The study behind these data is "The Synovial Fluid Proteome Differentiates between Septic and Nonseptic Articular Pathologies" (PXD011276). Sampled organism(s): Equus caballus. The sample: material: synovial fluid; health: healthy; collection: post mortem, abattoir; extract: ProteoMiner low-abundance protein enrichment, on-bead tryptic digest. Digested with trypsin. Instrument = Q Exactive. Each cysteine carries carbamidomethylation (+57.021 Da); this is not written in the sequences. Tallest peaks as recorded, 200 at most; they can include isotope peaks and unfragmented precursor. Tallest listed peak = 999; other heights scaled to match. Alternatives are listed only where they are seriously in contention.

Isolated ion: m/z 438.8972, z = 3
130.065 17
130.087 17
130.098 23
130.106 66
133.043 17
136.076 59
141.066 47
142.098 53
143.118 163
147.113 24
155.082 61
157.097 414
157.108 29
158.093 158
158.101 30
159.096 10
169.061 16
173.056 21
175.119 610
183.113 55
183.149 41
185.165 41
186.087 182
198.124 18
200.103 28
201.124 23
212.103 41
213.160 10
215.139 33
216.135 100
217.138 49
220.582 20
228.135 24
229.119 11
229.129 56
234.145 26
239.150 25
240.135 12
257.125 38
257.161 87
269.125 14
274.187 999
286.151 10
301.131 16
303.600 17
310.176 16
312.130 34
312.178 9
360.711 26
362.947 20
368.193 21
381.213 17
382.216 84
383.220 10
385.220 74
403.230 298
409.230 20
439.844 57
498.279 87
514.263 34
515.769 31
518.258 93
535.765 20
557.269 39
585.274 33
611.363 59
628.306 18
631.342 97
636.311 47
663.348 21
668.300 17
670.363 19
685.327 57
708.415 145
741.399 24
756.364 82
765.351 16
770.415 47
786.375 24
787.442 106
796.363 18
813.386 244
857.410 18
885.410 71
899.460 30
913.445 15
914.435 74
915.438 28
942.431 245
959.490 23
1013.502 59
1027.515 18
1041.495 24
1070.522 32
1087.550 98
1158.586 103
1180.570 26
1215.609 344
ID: VGAGAGDRLDEVR
Confidence in the match: 0.99
Formula: C53H91N19O20 | Calculated monoisotopic mass: 1313.6688 Da | Precursor mass error: +0.8 ppm | Explained intensity: 59% | Bond coverage: 11 of 12 | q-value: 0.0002 | Source protein: Apolipoprotein E (APOE, F6VBP9) | Taxon: Equus caballus | Precursor neutral mass: 1313.670 Da | Order taken from the database: G6-D7
Peak assignments: 175.119: y1 +R, 274.187: y2 +V, 403.230: y3 +E, 518.258: y4 +D, 631.342: y5 +L, 787.442: y6 +R, 959.490: y8 +GD, 515.769: y9++ +A, 1087.550: y10 +G, 1158.586: y11 +A, 1215.609: y12 +G, 157.097: b2 +VG, 228.135: b3 +A, 1041.495: b11, 157.108: y1-H2O, 158.093: y1-NH3, 257.161: y2-NH3, 385.220: y3-H2O, 770.415: y6-NH3, 1013.502: y9-NH3, 1070.522: y10-NH3, 535.765: y10-NH3++, 173.056: internal GD, 186.087: internal GAG, 200.103: internal AGA, 201.124: internal LD-CO, 229.119: internal LD, 257.125: internal GAGA, 514.263: internal RLDE, 158.101: b2 13C, 159.096: y1-NH3 13C